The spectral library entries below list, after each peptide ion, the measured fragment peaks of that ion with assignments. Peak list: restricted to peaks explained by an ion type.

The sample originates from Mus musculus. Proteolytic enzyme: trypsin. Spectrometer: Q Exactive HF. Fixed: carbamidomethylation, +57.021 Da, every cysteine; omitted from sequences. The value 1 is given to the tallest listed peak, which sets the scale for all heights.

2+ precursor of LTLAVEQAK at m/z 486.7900
m/z 101.07 rel 0.09 label imm. Q;
m/z 129.10 rel 1.00 label y1-H2O;
m/z 130.09 rel 0.15 label y1-NH3;
m/z 147.11 rel 0.38 label y1;
m/z 187.14 rel 0.56 label a2;
m/z 197.13 rel 0.37 label b2-H2O;
m/z 201.12 rel 0.30 label y2-NH3;
m/z 215.14 rel 0.42 label b2;
m/z 310.21 rel 0.13 label b3-H2O;
m/z 329.18 rel 0.12 label y3-NH3;
m/z 371.26 rel 0.19 label a4;
m/z 381.25 rel 0.18 label b4-H2O;
m/z 399.26 rel 0.96 label b4;
m/z 475.25 rel 0.17 label y4;
m/z 574.32 rel 0.33 label y5;
m/z 645.36 rel 0.63 label y6;
m/z 758.44 rel 0.45 label y7;
m/z 859.49 rel 0.21 label y8
Conf.: near certain

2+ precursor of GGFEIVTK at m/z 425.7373
m/z 115.05 rel 0.11 label b2;
m/z 120.08 rel 1.00 label imm. F;
m/z 129.10 rel 0.65 label y1-H2O;
m/z 130.09 rel 0.25 label y1-NH3;
m/z 147.11 rel 0.47 label y1;
m/z 248.16 rel 0.33 label y2;
m/z 347.23 rel 0.21 label y3;
m/z 460.31 rel 0.29 label y4;
m/z 571.34 rel 0.13 label y5-H2O;
m/z 589.35 rel 0.35 label y5;
m/z 736.42 rel 0.14 label y6
Conf.: near certain

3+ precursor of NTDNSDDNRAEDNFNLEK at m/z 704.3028
m/z 120.08 rel 0.12 label imm. F;
m/z 129.10 rel 1.00 label y1-H2O;
m/z 130.09 rel 0.39 label y1-NH3;
m/z 147.11 rel 0.65 label y1;
m/z 188.10 rel 0.55 label a2;
m/z 198.09 rel 0.10 label b2-H2O;
m/z 199.07 rel 0.16 label b2-NH3;
m/z 216.10 rel 0.44 label b2;
m/z 258.14 rel 0.20 label y2-H2O;
m/z 276.16 rel 0.20 label y2;
m/z 313.11 rel 0.12 label b3-H2O;
m/z 389.24 rel 0.12 label y3;
m/z 675.32 rel 0.34 label y11^2+;
m/z 732.83 rel 0.16 label y12^2+;
m/z 733.34 rel 0.17 label y12^2+ 13C;
m/z 764.40 rel 0.21 label y6;
m/z 790.35 rel 0.16 label y13^2+;
m/z 833.87 rel 0.30 label y14^2+;
m/z 879.43 rel 0.11 label y7;
m/z 890.89 rel 0.29 label y15^2+;
m/z 939.89 rel 0.11 label y16-NH3^2+;
m/z 948.40 rel 0.37 label y16^2+;
m/z 1008.45 rel 0.09 label y8;
m/z 1215.44 rel 0.15 label b11-NH3
Conf.: near certain